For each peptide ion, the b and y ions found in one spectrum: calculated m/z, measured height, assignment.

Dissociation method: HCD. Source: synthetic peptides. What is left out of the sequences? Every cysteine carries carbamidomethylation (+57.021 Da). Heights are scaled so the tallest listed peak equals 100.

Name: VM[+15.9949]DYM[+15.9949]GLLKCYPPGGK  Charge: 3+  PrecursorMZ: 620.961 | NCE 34
147.113 45 y1
204.134 16 y2
228.134 7 y5(2+)
247.111 11 b2
261.156 9 y3
358.208 32 y4
362.138 14 b3
453.729 15 y8(2+)
455.261 100 y5
595.324 9 y11(2+)
618.325 14 y6
668.841 10 y12(2+)
750.373 15 y13(2+)
778.355 26 y7
807.886 16 y14(2+)
881.404 13 y15(2+)
906.450 25 y8
1019.534 13 y9
1132.618 4 y10
1189.640 9 y11

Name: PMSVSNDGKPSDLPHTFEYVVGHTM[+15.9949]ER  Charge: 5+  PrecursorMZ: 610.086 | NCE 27
175.119 13 y1
229.101 39 b2
304.162 3 y2
316.133 17 b3
345.155 20 y5(2+)
373.666 17 y6(2+)
415.201 11 b4
423.200 17 y7(2+)
451.197 5 y3
472.735 4 y8(2+)
502.233 6 b5
521.580 13 b15(3+)
541.252 19 y13(3+)
552.245 16 y4
554.266 11 y9(2+)
555.263 18 b16(3+)
573.603 21 y14(3+)
608.269 34 b12(2+)
611.298 51 y15(3+)
618.788 9 y10(2+)
647.300 16 b18(3+)
664.811 11 b13(2+)
692.322 23 y11(2+)
711.002 100 y18(3+)
731.303 17 b7
742.846 22 y12(2+)
746.325 23 y6
811.375 13 y13(2+)
845.393 11 y7
859.901 16 y14(2+)
878.075 10 y23(3+)
1065.999 5 y18(2+)

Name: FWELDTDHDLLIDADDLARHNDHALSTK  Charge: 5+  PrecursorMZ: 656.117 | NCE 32
147.113 16 y1
248.160 9 y2
328.690 6 y6(2+)
334.155 60 b2
335.193 18 y3
386.203 1 y7(2+)
443.225 2 y8(2+)
448.277 13 y4
454.913 6 y12(3+)
463.198 12 b3
493.255 9 y13(3+)
511.754 2 y9(2+)
519.314 12 y5
531.597 5 y14(3+)
555.276 17 y15(3+)
576.282 3 b4
580.238 3 b9(2+)
589.805 3 y10(2+)
593.619 12 y16(3+)
625.323 16 y11(2+)
631.313 13 y17(3+)
669.008 4 y18(3+)
681.865 24 y12(2+)
739.379 31 y13(2+)
752.359 1 b19(3+)
771.400 5 y7
790.731 10 y21(3+)
792.356 2 b6
796.892 32 y14(2+)
807.378 1 b13(2+)
829.074 3 y22(3+)
832.411 45 y15(2+)
862.756 4 y23(3+)
885.442 3 y8
889.924 100 y16(2+)
901.099 16 y24(3+)
938.793 11 y25(3+)
946.466 42 y17(2+)
981.807 3 y26(3+)
1003.008 10 y18(2+)
1022.501 4 y9
1059.551 5 y19(2+)
1117.064 4 y20(2+)
1272.553 2 b10

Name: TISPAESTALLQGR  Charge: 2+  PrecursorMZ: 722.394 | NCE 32
175.119 10 y1
215.139 74 b2
232.140 20 y2
302.171 29 b3
360.199 29 y3
399.224 2 b4
470.261 1 b5
473.283 41 y4
523.285 1 y10(2+)
571.812 100 y11(2+)
586.367 37 y5
599.304 1 b6
615.328 44 y12(2+)
657.404 47 y6
686.336 2 b7
758.452 42 y7
845.484 100 y8
971.504 1 b10
974.527 74 y9
1045.564 53 y10
1142.616 89 y11
1212.647 2 b12
1229.648 75 y12

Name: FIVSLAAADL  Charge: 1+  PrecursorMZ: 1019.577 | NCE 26
247.129 6 y2
261.160 37 b2
318.166 7 y3
360.228 26 b3
389.203 10 y4
447.260 35 b4
460.240 15 y5
560.344 43 b5
573.324 22 y6
631.381 100 b6
660.356 41 y7
702.419 94 b7
759.425 8 y8
773.456 53 b8
888.483 52 b9